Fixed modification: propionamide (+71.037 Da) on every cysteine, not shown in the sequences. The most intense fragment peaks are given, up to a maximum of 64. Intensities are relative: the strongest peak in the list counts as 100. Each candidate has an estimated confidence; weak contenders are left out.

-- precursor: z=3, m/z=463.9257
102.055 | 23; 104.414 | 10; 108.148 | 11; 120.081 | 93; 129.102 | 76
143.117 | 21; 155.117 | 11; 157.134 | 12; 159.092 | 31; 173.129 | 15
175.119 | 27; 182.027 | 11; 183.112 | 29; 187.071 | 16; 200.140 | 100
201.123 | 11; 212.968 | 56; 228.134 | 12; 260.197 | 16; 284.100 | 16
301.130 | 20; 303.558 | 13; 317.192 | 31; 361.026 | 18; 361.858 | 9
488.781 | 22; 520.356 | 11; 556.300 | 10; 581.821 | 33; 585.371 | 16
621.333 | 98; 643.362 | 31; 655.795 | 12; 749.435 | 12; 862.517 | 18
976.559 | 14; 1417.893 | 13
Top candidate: NLWNLKPFTTR [confident]
PTMs: none
Molecular formula: C65H100N18O16
Theoretical neutral mass: 1388.7565 Da
Mass error: -0.9 ppm
Matched intensity: 49%
Backbone bonds with an ion: 6 of 10
Labelled peaks:
a2: 200.140
y5: 621.333
F immonium: 120.081
y9^2+: 581.821
W immonium: 159.092
y1: 175.119
y8^2+: 488.781
int. WN: 301.130
y7: 862.517
y8: 976.559
y6: 749.435
b2: 228.134

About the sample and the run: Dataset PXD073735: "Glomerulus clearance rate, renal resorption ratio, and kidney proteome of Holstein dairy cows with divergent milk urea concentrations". The sample was sourced from Bos taurus. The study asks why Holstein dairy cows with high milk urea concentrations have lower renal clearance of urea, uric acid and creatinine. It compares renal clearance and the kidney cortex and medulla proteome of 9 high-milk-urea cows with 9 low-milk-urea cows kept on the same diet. Conditions of this sample: strain: German Holstein; material: kidney cortex and medulla; medium: total mixed ration, 15% crude protein. Protein digestion was performed with trypsin. Spectra were acquired on Q Exactive HF.